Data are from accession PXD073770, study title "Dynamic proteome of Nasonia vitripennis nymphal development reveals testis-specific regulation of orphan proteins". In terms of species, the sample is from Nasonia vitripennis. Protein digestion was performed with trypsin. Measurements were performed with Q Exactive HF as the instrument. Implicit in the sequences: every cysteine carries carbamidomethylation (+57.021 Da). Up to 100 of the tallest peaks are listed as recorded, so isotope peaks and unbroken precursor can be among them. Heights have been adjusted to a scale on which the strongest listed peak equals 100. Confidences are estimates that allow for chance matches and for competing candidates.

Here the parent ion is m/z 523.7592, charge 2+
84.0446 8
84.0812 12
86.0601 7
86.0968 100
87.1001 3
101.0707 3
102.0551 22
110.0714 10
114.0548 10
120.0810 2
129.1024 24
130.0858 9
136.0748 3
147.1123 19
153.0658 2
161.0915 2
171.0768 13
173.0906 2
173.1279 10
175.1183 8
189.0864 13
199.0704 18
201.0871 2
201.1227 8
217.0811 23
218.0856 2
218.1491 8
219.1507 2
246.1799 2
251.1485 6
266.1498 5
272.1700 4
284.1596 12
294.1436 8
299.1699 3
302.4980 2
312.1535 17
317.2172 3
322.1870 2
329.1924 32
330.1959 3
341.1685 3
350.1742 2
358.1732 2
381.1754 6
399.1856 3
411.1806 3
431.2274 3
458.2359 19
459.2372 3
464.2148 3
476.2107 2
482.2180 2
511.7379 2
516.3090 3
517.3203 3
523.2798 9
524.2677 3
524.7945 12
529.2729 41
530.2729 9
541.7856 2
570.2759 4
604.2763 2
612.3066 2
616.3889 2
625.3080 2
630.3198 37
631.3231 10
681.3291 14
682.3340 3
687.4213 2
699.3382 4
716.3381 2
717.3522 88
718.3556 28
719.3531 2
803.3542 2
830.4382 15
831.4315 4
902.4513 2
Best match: ESISTAEGPR
P(correct): 0.99
PTMs: none
Elemental formula: C42H71N13O18
Mass error: -0.1 ppm
Bond coverage: 8 of 9
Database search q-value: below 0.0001
From protein: Calnexin (100124226, A0A7M7QIR3)
Residues: 555-564
Taxon: Nasonia vitripennis
Neutral mass: 1045.504 Da
Order not shown by the fragments: E1-S2
Labelled peaks: {"84.0446": "imm E-H2O", "86.0968": "imm L/I", "87.1001": "imm L/I iso1", "102.0551": "a1", "173.0906": "internal TA", "173.1279": "internal SI-CO", "175.1183": "y1", "189.0864": "a2", "199.0704": "b2-H2O", "201.0871": "internal AE", "201.1227": "internal SI", "217.0811": "b2", "218.0856": "b2 iso1", "272.1700": "y2", "312.1535": "b3-H2O", "329.1924": "y3", "330.1959": "y3 iso1", "350.1742": "y7-H2O++", "399.1856": "b4-H2O", "458.2359": "y4", "459.2372": "y4 iso1", "529.2729": "y5", "530.2729": "y5 iso1", "612.3066": "y6-H2O", "630.3198": "y6", "631.3231": "y6 iso1", "699.3382": "y7-H2O", "717.3522": "y7", "718.3556": "y7 iso1", "719.3531": "y7 iso2", "830.4382": "y8"}